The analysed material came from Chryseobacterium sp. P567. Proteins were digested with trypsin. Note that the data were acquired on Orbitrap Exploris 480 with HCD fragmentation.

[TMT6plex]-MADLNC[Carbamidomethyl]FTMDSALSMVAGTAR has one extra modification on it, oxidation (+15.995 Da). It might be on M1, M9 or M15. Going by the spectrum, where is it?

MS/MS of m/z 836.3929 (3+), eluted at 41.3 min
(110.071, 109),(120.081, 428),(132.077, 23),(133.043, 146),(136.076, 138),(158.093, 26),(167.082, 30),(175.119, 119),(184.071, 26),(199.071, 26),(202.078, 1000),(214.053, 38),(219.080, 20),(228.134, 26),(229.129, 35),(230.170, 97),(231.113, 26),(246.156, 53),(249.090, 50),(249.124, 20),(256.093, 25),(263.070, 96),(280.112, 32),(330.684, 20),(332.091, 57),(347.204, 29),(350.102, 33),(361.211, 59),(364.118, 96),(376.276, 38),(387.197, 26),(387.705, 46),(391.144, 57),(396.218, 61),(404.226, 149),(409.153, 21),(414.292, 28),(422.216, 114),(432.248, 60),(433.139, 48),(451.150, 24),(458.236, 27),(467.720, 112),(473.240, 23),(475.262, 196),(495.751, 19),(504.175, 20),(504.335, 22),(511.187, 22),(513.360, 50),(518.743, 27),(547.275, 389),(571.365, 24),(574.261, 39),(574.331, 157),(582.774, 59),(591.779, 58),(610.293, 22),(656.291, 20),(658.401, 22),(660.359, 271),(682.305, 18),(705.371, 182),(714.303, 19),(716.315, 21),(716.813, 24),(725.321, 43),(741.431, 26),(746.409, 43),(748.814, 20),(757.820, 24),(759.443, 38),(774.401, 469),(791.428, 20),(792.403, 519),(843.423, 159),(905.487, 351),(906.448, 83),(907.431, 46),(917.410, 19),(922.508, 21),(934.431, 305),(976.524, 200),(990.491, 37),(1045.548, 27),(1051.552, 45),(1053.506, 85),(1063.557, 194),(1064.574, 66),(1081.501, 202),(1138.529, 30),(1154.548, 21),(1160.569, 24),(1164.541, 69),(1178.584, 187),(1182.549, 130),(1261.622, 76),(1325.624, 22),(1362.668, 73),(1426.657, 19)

M9 fits y8 at 792.403, y9 at 905.487 and y10 at 976.524; the alternative, M15, fails to. M9 accounts for b3 at 547.275, b4 at 660.359 and b6 at 934.431, which M1 cannot do. Modification site M9, peptide [TMT6plex]-MADLNC[Carbamidomethyl]FTM[Oxidation]DSALSMVAGTAR.

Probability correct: 99%
Peak assignments:
792.403: y8
774.401: b5
120.081: immonium F
547.275: b3
905.487: y9
934.431: b6
660.359: b4
1081.501: b7
976.524: y10
475.262: y5
1063.557: y11
1178.584: y12
705.371: y7
574.331: y6
404.226: y4
133.043: immonium C(cam)
1182.549: b8
175.119: y1
230.170: cleaved tag
263.070: internal M[Oxidation]D
364.118: internal TM[Oxidation]D
1053.506: a7
1261.622: y13-64
1362.668: y14-64
1164.541: b8-18
432.248: b2
361.211: b1
332.091: internal M[Oxidation]DS-18
391.144: internal C[Carbamidomethyl]FT-18
246.156: y2
249.090: internal TM[Oxidation]
746.409: a5
229.129: y2-17
350.102: internal M[Oxidation]DS
347.204: y3
458.236: y5-17
1045.548: y11-18
231.113: internal FT-18
228.134: internal LN
387.197: y4-17
158.093: y1-17
1160.569: y12-18
451.150: internal TM[Oxidation]DS
511.187: internal FTM[Oxidation]D
1325.624: y13
409.153: internal C[Carbamidomethyl]FT
1154.548: a8
219.080: internal SM
249.124: internal FT
1426.657: y14
917.410: b6-17